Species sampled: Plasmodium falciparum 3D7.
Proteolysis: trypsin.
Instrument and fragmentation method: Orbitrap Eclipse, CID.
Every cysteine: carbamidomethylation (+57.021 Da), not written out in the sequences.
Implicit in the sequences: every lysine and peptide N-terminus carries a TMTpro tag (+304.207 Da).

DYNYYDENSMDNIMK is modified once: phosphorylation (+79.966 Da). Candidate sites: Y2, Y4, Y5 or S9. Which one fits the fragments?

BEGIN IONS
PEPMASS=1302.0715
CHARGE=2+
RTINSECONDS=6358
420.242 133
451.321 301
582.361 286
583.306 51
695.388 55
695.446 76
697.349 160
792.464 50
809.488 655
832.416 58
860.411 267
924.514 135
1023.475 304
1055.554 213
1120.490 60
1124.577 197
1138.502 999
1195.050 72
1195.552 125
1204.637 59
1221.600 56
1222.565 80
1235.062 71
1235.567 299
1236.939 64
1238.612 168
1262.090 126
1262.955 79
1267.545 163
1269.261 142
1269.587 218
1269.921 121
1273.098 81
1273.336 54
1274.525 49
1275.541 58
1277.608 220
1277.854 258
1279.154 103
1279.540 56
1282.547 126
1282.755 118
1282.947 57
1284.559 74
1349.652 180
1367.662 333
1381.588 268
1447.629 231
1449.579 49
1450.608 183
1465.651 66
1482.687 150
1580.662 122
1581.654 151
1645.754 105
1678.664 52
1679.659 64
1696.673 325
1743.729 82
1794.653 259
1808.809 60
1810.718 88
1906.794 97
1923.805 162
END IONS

S9 fits b5+ at 1023.475, b6+ at 1138.502 and b8+ at 1381.588; the alternative, Y5, fails to. Ion(s) b5+ at 1023.475, b6+ at 1138.502 and b8+ at 1381.588: match for S9, no match for Y4. The evidence from b5+ at 1023.475, b6+ at 1138.502 and b8+ at 1381.588 fits S9 and not Y2. S9 carries the modification: DYNYYDENS(ph)MDNIMK.

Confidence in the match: near certain, 99%
Fragment annotation: 420.242 = b1+, 451.321 = y1+, 582.361 = y2+, 583.306 = b2+, 695.446 = y3+, 697.349 = b3+, 792.464 = y4-NH3+, 809.488 = y4+, 832.416 = a4+, 860.411 = b4+, 924.514 = y5+, 1023.475 = b5+, 1055.554 = y6+, 1120.490 = b6-H2O+, 1124.577 = y7-H3PO4+, 1138.502 = b6+, 1222.565 = y7+, 1238.612 = y8-H3PO4+, 1267.545 = b7+, 1367.662 = y9-H3PO4+, 1381.588 = b8+, 1447.629 = y9-H2O+, 1450.608 = b9-H3PO4+, 1465.651 = y9+, 1482.687 = y10-H3PO4+, 1580.662 = y10+, 1581.654 = b10-H3PO4+, 1645.754 = y11-H3PO4+, 1696.673 = b11-H3PO4+, 1743.729 = y11+, 1794.653 = b11+, 1808.809 = y12-H3PO4+, 1810.718 = b12-H3PO4+, 1906.794 = y12+, 1923.805 = b13-H3PO4+